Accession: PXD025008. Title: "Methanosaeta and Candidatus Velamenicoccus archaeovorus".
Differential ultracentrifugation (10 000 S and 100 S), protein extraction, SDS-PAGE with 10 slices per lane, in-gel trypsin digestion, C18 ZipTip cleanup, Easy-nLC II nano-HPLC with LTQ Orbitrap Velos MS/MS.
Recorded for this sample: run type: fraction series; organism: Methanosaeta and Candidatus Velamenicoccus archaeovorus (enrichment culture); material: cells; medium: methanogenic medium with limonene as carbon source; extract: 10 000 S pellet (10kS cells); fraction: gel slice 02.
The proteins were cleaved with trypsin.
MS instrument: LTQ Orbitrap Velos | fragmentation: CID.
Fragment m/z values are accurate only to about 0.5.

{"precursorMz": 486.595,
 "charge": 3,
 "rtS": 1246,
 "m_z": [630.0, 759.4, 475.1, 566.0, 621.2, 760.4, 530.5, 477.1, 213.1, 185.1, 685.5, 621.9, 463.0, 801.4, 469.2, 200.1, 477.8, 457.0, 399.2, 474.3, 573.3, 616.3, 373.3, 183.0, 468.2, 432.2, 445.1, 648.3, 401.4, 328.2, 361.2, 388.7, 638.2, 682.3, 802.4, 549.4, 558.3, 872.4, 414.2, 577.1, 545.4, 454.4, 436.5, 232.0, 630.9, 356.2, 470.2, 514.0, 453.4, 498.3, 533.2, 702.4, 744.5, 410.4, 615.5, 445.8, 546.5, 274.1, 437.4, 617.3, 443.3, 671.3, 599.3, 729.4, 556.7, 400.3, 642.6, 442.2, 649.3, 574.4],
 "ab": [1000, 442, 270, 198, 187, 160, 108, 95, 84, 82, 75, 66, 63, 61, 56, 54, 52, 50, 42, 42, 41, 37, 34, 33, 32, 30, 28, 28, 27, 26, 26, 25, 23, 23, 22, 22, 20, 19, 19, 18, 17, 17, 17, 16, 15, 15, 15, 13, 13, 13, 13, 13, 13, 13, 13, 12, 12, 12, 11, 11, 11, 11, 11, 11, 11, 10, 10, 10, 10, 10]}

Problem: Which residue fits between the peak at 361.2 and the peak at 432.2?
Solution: The gap comes to 71.0. The residue that fits is alanine (A), residue mass 71.0.

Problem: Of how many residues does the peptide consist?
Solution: It contains 14 residues.

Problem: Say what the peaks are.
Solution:
y3 +EGR: 361.2
y4 +A: 432.2
y6 +DT: 648.3
y7^2+ +K: 388.7
y10^2+ +GII: 530.5
y11^2+ +A: 566.0
y12^2+ +Q: 630.0
b2 +AQ: 200.1
b3 +Q: 328.2
b4 +A: 399.2
b7 +GII: 682.3
b11^2+: 549.4
y7-NH3: 759.4
b2-NH3: 183.0
y12-H2O^2+ or y12-NH3^2+: 621.2
b4 isotope: 400.3
y6 isotope: 649.3
y7-NH3 isotope: 760.4

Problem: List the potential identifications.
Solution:
#1 AQQAGIIKDTAEGR, 99%

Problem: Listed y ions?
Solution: y3, y4, y6, y7, y10, y11 and y12.

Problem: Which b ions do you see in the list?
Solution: b2, b3, b4, b7 and b11.

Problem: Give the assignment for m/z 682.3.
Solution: m/z 682.3 is identified as b7, representing the first 7 residues (AQQAGII), charge 1+.